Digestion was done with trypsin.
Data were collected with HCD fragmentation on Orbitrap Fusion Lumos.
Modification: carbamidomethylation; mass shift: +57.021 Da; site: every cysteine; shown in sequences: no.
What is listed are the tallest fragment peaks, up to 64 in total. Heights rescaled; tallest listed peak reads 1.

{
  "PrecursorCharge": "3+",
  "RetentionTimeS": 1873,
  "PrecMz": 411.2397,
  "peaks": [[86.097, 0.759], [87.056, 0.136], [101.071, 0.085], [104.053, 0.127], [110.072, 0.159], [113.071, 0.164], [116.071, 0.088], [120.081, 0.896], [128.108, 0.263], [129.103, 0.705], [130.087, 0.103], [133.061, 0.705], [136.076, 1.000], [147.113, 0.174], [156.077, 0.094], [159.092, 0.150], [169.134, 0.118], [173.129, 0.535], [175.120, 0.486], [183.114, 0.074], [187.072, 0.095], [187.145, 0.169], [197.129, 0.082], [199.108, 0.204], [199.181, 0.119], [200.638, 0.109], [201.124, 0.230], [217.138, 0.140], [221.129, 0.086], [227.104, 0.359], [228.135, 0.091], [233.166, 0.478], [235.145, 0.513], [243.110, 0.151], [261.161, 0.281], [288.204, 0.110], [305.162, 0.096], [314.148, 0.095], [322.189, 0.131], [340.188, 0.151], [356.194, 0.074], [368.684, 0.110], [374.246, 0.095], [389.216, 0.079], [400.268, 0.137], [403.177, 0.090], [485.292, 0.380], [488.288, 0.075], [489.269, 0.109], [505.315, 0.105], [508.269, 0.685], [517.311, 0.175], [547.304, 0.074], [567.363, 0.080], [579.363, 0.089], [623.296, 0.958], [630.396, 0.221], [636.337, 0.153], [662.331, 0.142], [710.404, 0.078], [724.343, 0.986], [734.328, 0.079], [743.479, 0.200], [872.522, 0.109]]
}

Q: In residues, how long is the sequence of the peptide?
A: It has 10 residues.

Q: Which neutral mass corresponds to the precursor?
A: Mass (neutral) 1230.697 Da, computed as (m/z − 1.00728) × 3.

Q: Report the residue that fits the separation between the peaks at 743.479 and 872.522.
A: Peak-to-peak difference 129.043; matches glutamate (E), residue mass 129.043.

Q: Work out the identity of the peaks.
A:
- 175.120: y1 +R
- 389.216: y3 +VD
- 517.311: y4 +K
- 630.396: y5 +I
- 743.479: y6 +I
- 872.522: y7 +E
- 485.292: y8++ +P
- 235.145: a2
- 340.188: int PEI
- 86.097: Imm-L/I
- 136.076: Imm-Y

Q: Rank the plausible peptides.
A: YVPEIIKVDR (very high, 99%)

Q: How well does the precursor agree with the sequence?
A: Computed m/z 411.2397, giving 0.0 ppm error.